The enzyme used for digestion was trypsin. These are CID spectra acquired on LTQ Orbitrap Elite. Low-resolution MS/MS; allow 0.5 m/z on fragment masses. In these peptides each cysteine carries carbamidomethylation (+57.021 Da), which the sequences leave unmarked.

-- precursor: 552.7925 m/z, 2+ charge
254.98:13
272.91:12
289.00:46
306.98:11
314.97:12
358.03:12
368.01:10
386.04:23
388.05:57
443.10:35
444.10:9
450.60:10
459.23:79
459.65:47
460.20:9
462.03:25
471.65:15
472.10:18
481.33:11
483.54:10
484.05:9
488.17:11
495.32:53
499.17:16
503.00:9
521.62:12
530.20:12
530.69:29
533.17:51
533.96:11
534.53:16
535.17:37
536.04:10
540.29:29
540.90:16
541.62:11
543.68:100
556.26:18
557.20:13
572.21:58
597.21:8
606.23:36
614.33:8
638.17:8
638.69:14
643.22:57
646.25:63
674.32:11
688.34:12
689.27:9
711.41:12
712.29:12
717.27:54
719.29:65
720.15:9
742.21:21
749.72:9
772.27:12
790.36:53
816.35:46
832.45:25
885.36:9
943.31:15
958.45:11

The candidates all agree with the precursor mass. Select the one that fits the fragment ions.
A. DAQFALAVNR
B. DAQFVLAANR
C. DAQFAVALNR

Which one? A, DAQFALAVNR. Matching b and y ions: 14 for A, 10 for B and 10 for C.

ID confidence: 99%
Peak labels:
289.00	y2
388.05	y3
459.23	y4
572.21	y5
643.22	y6
790.36	y7
459.65	y8++
495.32	y9++
314.97	b3
462.03	b4
533.17	b5
646.25	b6
717.27	b7
816.35	b8
543.68	precursor-H2O++